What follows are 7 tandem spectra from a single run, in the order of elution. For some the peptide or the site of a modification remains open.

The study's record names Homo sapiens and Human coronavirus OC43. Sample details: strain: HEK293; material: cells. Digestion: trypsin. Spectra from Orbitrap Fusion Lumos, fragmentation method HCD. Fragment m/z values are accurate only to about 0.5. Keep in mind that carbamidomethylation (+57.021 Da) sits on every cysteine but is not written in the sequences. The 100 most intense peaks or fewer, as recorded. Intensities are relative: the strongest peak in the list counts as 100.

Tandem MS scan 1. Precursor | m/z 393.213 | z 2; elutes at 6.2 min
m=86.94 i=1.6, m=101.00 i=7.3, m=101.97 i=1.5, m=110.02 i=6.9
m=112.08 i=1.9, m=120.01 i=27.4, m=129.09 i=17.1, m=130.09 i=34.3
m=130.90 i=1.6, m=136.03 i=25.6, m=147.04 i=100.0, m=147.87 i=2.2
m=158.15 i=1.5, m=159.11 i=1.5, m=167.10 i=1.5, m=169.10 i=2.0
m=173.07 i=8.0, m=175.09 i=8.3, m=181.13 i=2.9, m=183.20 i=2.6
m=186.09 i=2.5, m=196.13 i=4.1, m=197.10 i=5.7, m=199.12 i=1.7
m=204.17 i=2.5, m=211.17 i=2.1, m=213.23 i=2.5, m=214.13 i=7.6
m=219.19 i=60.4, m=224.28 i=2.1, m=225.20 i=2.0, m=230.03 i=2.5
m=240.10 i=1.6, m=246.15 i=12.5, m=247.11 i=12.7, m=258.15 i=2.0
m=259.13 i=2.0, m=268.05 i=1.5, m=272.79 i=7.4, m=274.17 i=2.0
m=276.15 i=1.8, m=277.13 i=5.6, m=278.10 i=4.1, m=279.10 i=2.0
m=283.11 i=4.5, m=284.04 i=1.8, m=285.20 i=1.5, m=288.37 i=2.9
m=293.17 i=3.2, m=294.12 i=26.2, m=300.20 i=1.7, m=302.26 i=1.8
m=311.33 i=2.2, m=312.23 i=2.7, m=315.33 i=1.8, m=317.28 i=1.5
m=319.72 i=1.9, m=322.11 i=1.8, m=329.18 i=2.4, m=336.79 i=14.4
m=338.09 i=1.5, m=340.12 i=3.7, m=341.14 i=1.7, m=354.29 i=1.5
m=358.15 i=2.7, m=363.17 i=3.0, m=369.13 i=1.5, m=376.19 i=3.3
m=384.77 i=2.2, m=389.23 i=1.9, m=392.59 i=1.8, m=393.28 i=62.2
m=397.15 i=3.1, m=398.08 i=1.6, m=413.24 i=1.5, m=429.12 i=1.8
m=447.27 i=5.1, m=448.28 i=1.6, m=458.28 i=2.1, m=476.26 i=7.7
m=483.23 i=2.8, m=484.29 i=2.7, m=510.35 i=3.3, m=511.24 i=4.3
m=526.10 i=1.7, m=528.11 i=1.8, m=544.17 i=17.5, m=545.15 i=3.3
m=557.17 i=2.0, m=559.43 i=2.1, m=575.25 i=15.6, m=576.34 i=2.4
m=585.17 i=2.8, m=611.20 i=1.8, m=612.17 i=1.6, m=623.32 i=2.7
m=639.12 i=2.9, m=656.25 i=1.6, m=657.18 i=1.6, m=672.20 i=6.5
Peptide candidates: unidentified

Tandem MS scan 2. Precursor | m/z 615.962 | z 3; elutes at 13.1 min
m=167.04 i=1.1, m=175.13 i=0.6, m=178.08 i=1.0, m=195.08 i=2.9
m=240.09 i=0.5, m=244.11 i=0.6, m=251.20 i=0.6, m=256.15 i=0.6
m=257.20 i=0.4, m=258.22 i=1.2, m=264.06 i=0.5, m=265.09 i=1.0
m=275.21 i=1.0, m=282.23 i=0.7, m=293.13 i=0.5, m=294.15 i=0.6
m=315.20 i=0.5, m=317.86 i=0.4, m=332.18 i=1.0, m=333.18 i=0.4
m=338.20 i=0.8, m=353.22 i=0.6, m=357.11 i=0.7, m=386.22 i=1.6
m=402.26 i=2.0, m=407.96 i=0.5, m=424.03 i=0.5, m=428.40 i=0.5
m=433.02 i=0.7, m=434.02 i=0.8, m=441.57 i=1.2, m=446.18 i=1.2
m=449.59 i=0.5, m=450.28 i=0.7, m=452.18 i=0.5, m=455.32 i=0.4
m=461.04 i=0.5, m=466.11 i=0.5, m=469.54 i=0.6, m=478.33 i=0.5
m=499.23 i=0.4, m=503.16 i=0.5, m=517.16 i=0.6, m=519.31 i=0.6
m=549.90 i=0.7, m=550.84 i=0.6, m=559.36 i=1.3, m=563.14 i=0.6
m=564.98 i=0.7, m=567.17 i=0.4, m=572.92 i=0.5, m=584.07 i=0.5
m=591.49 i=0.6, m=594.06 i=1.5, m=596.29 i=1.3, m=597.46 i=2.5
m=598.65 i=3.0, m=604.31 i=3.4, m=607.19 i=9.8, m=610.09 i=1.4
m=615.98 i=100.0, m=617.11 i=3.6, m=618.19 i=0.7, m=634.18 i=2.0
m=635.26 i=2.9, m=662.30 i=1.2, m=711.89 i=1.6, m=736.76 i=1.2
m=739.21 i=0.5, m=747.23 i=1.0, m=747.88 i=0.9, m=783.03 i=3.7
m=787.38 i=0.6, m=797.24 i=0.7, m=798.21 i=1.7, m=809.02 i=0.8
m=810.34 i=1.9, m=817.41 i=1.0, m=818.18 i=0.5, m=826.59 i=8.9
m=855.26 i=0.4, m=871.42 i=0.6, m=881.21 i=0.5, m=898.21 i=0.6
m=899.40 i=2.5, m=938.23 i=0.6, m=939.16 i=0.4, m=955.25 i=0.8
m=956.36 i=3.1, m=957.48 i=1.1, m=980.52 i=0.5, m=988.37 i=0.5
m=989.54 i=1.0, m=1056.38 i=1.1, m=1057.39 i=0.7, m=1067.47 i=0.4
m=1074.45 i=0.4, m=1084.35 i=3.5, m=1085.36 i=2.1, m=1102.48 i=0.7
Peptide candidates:
- GHSAAVHSFAFSNDSRR - 95%
Order not shown by the fragments: G1-H2, S8-R16
Fragment matches: a2 167.04 | y1 175.13 | b2 195.08 | b3-H2O 264.06 | b3 282.23 | b4 353.22 | y10++ 594.06 | precursor-H2O+++ 610.09 | y11++ 662.30 | y12++ 711.89 | y14++ 783.03 | y15-H2O++ 817.41 | y15++ 826.59

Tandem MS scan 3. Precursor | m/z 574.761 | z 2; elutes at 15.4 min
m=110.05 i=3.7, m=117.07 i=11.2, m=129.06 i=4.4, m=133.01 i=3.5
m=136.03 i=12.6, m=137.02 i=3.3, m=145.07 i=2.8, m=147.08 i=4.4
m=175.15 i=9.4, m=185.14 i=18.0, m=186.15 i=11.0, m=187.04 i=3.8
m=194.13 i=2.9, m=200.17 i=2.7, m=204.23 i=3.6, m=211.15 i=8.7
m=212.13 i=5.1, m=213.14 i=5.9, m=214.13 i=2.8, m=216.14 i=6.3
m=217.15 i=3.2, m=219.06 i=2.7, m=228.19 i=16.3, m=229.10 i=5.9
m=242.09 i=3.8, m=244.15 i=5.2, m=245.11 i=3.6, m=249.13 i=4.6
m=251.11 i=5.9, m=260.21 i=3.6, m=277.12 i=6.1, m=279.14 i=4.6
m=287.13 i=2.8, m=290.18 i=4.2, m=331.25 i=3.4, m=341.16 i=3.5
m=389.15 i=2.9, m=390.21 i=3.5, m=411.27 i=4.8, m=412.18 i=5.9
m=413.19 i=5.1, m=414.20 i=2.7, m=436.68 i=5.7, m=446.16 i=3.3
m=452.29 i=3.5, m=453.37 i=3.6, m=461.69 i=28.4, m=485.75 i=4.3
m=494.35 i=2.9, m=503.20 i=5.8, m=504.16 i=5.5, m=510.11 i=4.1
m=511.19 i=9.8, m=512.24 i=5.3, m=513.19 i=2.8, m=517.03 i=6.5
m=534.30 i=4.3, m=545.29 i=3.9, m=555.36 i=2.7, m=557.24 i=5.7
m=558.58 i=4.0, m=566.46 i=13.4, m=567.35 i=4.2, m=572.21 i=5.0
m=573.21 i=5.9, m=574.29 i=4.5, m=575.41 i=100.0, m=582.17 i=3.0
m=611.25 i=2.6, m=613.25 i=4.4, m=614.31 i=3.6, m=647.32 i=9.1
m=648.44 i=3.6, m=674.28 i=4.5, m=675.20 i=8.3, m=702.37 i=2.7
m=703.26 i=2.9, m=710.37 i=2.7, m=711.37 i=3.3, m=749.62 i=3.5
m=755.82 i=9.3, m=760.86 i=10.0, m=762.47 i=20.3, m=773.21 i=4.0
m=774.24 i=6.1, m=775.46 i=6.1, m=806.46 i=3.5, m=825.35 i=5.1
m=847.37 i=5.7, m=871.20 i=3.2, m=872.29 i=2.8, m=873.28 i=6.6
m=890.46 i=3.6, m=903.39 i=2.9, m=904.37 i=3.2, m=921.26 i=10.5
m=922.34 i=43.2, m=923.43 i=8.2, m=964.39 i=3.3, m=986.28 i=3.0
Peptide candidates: no reliable match

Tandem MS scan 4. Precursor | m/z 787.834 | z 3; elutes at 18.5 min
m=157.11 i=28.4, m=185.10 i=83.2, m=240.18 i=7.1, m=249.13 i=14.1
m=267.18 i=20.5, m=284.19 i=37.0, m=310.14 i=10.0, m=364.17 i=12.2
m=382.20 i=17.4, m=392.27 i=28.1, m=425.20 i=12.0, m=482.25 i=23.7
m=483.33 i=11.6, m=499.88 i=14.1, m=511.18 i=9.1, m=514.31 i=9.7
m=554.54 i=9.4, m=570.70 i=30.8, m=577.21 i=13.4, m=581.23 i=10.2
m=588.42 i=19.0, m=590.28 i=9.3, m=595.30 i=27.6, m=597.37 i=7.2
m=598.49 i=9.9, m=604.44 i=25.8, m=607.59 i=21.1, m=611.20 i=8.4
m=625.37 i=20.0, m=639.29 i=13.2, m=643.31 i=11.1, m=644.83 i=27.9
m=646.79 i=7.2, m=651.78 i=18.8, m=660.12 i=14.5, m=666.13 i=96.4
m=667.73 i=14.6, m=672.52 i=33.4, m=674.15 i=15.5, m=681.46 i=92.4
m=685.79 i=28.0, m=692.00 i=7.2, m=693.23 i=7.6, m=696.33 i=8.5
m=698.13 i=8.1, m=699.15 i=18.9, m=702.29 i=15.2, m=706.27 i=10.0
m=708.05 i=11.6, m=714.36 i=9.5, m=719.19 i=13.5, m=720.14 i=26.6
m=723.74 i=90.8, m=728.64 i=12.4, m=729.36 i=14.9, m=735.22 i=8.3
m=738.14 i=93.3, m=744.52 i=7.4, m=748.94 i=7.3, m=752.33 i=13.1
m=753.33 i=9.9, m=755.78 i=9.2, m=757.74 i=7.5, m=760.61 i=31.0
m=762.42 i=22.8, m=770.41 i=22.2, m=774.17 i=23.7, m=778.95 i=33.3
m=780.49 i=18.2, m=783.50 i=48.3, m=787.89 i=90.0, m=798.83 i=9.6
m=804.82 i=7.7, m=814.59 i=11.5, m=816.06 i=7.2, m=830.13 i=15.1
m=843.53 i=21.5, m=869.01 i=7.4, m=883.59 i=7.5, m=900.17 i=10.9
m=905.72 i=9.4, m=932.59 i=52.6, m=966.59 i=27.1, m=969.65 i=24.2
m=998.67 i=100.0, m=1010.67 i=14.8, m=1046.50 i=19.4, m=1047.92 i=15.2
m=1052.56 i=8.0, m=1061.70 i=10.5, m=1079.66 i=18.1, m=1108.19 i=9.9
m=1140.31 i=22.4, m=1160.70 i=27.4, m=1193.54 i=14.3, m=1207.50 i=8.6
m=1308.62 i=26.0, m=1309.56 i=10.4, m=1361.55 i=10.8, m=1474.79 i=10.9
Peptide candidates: not identified

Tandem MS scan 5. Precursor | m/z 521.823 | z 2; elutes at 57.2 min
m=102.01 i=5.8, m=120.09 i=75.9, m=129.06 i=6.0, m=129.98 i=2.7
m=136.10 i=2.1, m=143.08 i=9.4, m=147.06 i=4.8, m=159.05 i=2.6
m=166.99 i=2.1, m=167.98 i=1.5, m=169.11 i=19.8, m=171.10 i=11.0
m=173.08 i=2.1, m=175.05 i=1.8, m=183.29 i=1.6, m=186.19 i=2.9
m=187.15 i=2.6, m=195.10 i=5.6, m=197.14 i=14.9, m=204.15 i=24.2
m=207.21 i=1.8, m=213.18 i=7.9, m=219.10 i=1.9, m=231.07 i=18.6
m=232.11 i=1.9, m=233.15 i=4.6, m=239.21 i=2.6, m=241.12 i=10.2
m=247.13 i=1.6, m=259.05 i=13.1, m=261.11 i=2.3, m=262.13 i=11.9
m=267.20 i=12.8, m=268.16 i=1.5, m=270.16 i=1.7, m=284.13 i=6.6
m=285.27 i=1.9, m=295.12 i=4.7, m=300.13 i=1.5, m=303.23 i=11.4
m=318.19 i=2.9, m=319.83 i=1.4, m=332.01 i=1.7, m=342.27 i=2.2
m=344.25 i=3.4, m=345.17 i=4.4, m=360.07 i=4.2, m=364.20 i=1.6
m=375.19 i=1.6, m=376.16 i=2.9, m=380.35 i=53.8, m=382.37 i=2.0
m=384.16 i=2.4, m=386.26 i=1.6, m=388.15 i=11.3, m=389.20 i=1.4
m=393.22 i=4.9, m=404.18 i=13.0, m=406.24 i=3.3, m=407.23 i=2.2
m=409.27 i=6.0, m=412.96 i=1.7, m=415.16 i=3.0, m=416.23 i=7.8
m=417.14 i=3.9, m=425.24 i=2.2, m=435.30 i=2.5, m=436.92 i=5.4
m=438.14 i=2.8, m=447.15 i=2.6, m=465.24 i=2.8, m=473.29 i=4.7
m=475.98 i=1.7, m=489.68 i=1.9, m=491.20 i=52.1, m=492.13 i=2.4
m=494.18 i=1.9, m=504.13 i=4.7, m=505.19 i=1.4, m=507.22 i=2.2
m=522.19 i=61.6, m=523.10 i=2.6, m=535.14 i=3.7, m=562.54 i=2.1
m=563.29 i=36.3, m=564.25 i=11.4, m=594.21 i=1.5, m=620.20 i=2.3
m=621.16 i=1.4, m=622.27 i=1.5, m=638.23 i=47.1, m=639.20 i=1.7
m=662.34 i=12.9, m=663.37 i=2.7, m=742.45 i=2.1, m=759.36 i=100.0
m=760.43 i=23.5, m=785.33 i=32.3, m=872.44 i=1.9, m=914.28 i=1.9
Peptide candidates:
- GLIPVFALGR - 95%
Order not shown by the fragments: G1-L2, L8-R10
Fragment matches: imm F 120.09 | a2 143.08 | b2 171.10 | b3 284.13 | y3 345.17 | y7++ 380.35 | y4 416.23 | y5 563.29 | y5 M+1 564.25 | y6 662.34 | y6 M+1 663.37 | y7-NH3 742.45 | y7 759.36 | y7 M+1 760.43

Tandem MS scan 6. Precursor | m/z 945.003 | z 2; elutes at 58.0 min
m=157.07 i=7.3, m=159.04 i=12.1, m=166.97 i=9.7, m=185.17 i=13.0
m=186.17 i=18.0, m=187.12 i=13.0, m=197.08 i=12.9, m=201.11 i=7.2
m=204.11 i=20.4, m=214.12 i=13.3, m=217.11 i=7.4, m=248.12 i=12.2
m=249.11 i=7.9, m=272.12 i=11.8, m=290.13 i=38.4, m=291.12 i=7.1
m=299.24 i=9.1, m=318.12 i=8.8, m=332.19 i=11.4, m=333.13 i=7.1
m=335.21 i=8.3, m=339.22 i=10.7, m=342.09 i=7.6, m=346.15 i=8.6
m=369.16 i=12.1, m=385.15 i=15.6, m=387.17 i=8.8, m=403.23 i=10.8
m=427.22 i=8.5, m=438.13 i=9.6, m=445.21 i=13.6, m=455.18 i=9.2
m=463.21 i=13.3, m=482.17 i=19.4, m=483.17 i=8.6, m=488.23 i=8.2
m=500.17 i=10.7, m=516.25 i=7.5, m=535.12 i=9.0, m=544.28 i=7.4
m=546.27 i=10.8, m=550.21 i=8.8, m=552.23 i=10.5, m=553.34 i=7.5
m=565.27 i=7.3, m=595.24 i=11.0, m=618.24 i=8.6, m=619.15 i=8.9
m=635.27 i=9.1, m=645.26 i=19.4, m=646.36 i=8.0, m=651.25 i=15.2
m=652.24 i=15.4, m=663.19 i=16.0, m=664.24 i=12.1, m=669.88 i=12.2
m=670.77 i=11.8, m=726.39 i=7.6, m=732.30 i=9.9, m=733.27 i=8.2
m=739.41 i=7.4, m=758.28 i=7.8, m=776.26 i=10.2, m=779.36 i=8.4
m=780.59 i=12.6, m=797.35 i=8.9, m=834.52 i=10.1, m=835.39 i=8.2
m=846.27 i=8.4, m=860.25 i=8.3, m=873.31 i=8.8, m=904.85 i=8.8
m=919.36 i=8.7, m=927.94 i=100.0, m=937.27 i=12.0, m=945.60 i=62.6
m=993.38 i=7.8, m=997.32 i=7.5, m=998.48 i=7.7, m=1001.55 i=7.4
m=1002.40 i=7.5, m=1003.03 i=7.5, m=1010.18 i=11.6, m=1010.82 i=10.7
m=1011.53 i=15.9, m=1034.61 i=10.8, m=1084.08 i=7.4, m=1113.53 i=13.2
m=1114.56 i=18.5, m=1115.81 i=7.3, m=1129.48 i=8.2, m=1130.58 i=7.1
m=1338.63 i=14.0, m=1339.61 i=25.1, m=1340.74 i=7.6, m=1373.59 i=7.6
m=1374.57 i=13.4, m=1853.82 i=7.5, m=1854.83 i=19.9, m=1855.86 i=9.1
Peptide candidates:
- IYSVEALPVAAVNVQSTQ - 90%
Order not shown by the fragments: I1-A6, V9-A10, V12-Q15, T17-Q18
Fragment matches: y2 248.12 | y3-NH3 318.12 | y3 335.21 | b3-H2O 346.15 | b4-H2O 445.21 | y4 or b4 463.21 | y5-H2O 544.28 | a6 635.27 | b6-H2O 645.26 | b6-H2O M+1 646.36 | b6 663.19 | b7 776.26 | y8 846.27 | b8 873.31 | y10-H2O 998.48 | y11 1113.53 | b11 1114.56

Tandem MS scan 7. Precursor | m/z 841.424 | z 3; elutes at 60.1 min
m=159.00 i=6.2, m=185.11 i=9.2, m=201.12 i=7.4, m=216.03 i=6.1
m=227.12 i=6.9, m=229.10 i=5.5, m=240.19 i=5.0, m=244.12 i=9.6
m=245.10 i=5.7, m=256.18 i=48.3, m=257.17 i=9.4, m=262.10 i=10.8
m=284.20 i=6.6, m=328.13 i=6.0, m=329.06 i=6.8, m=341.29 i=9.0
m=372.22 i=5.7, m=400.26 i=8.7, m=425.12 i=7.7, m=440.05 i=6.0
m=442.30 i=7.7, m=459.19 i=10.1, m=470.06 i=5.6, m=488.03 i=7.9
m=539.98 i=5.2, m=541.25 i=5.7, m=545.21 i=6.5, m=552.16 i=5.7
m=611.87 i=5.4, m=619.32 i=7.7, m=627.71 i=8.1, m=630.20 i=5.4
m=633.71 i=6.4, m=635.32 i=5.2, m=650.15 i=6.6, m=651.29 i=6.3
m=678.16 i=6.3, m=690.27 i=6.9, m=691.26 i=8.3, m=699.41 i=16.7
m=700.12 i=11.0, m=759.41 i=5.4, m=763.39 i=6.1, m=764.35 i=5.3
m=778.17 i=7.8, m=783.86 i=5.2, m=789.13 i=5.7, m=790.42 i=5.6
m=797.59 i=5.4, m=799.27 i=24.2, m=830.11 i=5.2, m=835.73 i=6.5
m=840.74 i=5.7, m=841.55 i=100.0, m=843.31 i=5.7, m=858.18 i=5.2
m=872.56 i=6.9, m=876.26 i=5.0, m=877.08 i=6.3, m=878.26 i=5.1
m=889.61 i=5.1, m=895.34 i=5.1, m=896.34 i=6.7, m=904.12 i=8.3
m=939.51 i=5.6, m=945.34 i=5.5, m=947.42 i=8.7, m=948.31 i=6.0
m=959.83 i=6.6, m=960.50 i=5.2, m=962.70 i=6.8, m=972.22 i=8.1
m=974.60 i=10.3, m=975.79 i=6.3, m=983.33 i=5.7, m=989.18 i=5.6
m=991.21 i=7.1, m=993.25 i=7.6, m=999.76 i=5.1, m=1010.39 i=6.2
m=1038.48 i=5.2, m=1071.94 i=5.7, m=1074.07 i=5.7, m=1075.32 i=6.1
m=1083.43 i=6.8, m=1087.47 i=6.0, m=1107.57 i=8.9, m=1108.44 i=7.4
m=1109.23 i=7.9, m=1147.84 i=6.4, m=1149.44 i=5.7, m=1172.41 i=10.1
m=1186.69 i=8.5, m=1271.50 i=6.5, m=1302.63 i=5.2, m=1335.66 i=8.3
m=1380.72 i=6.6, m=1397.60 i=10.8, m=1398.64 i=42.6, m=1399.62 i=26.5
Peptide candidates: unknown